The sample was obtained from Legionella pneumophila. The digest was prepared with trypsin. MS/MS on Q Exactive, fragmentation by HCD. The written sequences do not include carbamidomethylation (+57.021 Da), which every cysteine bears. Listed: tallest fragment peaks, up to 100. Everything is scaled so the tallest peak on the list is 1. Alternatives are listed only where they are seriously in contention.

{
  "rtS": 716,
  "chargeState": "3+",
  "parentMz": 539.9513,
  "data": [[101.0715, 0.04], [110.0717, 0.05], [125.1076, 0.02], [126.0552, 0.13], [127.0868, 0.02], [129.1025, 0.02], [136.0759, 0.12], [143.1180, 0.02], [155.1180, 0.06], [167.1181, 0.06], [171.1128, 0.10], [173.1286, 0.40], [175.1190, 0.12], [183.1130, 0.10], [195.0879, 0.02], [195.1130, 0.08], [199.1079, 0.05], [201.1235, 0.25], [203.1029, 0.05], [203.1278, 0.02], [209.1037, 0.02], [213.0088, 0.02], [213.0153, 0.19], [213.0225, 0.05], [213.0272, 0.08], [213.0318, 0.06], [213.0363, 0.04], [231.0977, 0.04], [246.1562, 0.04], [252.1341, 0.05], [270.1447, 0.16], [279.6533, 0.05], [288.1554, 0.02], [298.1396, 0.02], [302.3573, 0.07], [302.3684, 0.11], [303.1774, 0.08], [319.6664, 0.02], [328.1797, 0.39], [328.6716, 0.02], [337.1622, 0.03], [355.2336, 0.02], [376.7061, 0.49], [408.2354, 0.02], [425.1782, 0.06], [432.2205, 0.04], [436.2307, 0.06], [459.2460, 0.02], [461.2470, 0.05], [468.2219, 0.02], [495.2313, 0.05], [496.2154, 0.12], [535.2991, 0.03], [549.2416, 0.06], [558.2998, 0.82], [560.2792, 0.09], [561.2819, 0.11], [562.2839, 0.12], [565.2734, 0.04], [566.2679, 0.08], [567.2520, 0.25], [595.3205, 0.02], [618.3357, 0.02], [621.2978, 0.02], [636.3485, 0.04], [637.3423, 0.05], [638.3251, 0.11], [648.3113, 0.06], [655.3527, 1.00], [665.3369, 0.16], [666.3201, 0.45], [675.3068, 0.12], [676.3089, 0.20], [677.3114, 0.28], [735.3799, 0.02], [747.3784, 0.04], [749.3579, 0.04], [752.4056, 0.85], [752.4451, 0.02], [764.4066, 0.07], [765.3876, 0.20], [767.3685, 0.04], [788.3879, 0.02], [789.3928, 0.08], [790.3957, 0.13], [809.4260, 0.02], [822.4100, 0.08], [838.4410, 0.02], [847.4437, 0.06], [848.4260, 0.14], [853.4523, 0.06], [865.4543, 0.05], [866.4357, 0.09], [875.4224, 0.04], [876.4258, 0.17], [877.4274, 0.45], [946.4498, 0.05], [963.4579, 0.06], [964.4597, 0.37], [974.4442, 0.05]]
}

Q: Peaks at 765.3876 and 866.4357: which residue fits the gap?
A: Between the peaks lies a gap of 101.0481, matching threonine (T), for which the residue mass is 101.0477.

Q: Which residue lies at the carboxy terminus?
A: Arginine [R].

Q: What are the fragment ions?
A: 655.3527 is y6; 752.4056 is y7; 558.2998 is y5; 376.7061 is y7++; 666.3201 is b7; 173.1286 is internal VT-CO; 328.1797 is y6++; 567.2520 is b6; 201.1235 is internal VT; 765.3876 is b8; 848.4260 is b9-H2O; 496.2154 is b5; 175.1190 is y1; 638.3251 is y6-NH3; 171.1128 is internal AV; 183.1130 is internal VT-H2O; 866.4357 is b9; 195.1130 is internal PP; 425.1782 is b4; 167.1181 is internal PP-CO; 549.2416 is b6-H2O; 853.4523 is y8; 648.3113 is b7-H2O; 637.3423 is y6-H2O; 110.0717 is immonium H; 199.1079 is internal TP; 203.1029 is a2; 461.2470 is y4; 279.6533 is y5++; 747.3784 is b8-H2O; 231.0977 is b2; 101.0715 is immonium Q; 246.1562 is y2; 337.1622 is internal GHAA; 319.6664 is y6-NH3++; 838.4410 is a9; 143.1180 is internal AV-CO; 468.2219 is a5; 735.3799 is y7-NH3; 809.4260 is prec++; 195.0879 is internal GH; 209.1037 is internal HA

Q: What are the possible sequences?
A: TQ(deam)GHAAVVTPPPSQAR [98%]

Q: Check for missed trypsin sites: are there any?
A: Missed sites: 0.